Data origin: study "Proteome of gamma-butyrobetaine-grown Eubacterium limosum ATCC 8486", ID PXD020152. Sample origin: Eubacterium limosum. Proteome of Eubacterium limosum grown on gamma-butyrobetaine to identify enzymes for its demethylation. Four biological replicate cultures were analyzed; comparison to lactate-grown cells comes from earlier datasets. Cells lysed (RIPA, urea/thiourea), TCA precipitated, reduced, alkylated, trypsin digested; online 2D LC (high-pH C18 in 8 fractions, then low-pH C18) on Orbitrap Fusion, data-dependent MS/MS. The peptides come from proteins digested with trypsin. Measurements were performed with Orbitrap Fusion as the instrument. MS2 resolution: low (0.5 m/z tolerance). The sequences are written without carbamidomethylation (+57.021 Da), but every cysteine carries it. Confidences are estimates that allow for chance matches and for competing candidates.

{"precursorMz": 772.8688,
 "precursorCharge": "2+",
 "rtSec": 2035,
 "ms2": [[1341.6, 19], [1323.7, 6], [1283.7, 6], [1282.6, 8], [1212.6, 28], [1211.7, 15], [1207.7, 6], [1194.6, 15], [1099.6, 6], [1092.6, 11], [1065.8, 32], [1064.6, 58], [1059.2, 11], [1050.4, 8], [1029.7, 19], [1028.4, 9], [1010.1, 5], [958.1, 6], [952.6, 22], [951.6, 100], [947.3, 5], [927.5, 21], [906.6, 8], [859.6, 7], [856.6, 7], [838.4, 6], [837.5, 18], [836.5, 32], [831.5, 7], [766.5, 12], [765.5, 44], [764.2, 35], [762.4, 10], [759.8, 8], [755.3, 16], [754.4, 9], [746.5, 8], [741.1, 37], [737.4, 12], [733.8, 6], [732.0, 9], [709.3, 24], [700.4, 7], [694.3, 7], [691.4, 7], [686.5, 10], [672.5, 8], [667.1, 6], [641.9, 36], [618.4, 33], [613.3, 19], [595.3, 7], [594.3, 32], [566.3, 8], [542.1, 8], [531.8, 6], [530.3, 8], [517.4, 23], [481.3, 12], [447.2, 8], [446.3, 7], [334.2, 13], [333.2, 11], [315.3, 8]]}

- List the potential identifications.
  1. FDAM(+15.99)LDAFTALEGK - confident, 99%

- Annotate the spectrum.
  y3-H2O	315.3
y3	333.2
b3	334.2
y4	446.3
b4	481.3
y5	517.4
a5	566.3
b5	594.3
b5 13C	595.3
y6	618.4
y12++	641.9
b6-H2O	691.4
b6	709.3
b7-H2O	762.4
precursor-H2O++	764.2
y7	765.5
y7 13C	766.5
y8	836.5
y8 13C	837.5
b8	927.5
y9	951.6
y9 13C	952.6
b9	1028.4
y10	1064.6
y10 13C	1065.8
b10	1099.6
b11-H2O or y11-NH3	1194.6
y11	1211.7
b11	1212.6
y12	1282.6
y12 13C	1283.7
b12-H2O	1323.7
b12	1341.6